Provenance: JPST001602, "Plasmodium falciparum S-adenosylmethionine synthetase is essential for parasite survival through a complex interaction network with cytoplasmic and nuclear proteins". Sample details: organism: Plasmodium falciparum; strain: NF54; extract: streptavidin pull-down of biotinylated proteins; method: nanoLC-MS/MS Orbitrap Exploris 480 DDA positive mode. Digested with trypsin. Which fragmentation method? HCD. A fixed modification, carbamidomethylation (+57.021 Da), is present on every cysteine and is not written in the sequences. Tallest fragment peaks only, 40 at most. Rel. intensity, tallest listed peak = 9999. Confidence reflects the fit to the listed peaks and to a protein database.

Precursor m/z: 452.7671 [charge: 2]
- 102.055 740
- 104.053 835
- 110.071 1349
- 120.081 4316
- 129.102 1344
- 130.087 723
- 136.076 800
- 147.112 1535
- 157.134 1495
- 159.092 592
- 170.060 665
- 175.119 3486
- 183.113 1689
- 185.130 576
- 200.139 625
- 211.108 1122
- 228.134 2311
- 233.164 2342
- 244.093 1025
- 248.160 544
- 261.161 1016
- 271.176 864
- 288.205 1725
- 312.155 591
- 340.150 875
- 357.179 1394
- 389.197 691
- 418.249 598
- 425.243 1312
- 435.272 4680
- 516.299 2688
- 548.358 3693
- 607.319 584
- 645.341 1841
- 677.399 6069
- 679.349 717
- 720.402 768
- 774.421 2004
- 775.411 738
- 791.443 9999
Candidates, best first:
1. INELFLR (prob. 0.99)
Modified residues: none
Formula: C42H69N11O11
Mass error: +2.0 ppm
Explained intensity: 69%
Observed mass: 903.520 Da
Assigned peaks: 102.055 E immonium, 120.081 F immonium, 175.119 y1, 200.139 a2, 211.108 b2-NH3, 228.134 b2, 233.164 internal LF-CO, 244.093 internal NE, 261.161 internal LF, 271.176 y2-NH3, 288.205 y2, 340.150 b3-NH3, 357.179 b3, 418.249 y3-NH3, 435.272 y3, 548.358 y4, 677.399 y5, 774.421 y6-NH3, 791.443 y6